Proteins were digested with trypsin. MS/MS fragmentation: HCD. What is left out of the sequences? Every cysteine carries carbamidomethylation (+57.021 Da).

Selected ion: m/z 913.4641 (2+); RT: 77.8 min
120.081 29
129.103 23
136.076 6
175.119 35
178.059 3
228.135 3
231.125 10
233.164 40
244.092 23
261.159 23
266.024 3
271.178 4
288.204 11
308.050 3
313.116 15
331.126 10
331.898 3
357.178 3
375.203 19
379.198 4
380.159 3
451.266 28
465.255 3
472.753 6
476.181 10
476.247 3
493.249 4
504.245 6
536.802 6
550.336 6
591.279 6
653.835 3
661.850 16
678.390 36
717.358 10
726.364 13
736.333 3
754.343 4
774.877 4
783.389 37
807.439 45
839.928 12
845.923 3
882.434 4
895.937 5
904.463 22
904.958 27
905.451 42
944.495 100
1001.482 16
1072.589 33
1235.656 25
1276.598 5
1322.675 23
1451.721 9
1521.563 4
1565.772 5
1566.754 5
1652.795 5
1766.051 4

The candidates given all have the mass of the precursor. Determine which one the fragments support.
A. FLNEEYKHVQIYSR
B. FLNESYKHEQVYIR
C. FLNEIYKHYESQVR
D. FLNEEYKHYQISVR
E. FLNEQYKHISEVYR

B, i.e. FLNESYKHEQVYIR.

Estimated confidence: secure, 99%
Fragment matches: imm(F) at 120.081, imm(Y) at 136.076, y1 at 175.119, int. LN at 228.135, a2 at 233.164, int. NE at 244.092, b2 at 261.159, y2-NH3 at 271.178, y2 at 288.204, int. NES-H2O at 313.116, int. NES at 331.126, int. LNE at 357.178, b3 at 375.203, int. SYK at 379.198, y3 at 451.266, y7 2+ at 472.753, a4 at 476.247, b4 at 504.245, y8 2+ at 536.802, y4 at 550.336, b5 at 591.279, y10 2+ at 661.850, y5 at 678.390, y11-H2O 2+ at 717.358, y11 2+ at 726.364, b6-H2O at 736.333, b6 at 754.343, y12-NH3 2+ at 774.877, y12 2+ at 783.389, y6 at 807.439, y13 2+ at 839.928, b7 at 882.434, precursor-H2O 2+ at 904.463, precursor-NH3 2+ at 904.958, y7 at 944.495, b8-H2O at 1001.482, y8 at 1072.589, y9 at 1235.656, b10 at 1276.598, y10 at 1322.675, y11 at 1451.721, y12 at 1565.772